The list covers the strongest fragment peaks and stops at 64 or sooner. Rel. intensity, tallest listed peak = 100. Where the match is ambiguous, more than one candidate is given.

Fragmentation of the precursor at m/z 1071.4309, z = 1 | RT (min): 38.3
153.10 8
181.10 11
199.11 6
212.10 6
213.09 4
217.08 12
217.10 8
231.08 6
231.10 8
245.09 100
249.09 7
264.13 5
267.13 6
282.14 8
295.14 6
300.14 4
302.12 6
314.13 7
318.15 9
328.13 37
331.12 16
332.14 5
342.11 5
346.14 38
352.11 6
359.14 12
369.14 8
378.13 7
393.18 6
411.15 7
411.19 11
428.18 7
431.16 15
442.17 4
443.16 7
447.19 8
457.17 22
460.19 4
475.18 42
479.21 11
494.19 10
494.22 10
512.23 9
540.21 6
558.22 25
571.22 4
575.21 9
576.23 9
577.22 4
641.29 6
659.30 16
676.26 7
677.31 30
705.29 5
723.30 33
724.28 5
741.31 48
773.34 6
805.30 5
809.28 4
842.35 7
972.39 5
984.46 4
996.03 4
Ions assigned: 217.08: b2, 267.13: y2, 314.13: int. TET-H2O, 328.13: int. PM(ox)T-H2O, 331.12: b3, 332.14: int. TET, 346.14: int. PM(ox)T, 359.14: int. NPM(ox), 378.13: int. M(ox)TE, 411.15: b4-NH3, 428.18: b4, 460.19: int. NPM(ox)T, 475.18: int. PM(ox)TE, 479.21: y4-H2O, 575.21: b5, 576.23: int. PM(ox)TET, 676.26: b6, 677.31: y6-CH4SO, 723.30: y6-H2O, 741.31: y6, 805.30: b7, 842.35: b8-CH4SO
Plausible peptides:
  SENPM(ox)TETF	99%
PTMs: oxidation on M5 | Elemental formula: C44H66N10O19S | Theoretical neutral mass: 1070.4226 Da | Explained intensity: 46% | Bond coverage: 6 of 8 | Organism: Homo sapiens | Measured neutral mass: 1070.424 Da | Residues the ladder does not order: S1-E2, T8-F9

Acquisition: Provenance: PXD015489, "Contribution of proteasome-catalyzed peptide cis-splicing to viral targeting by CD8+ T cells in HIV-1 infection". Organism: Homo sapiens. Experimental condition: strain: C8166; material: T cell line cells; treatment: HIV-1 IIIB infection; extract: HLA class I-bound peptides (W6/32 immunoprecipitation). Measurement was carried out with no protease digestion. What were the spectra measured on? Orbitrap Fusion Lumos.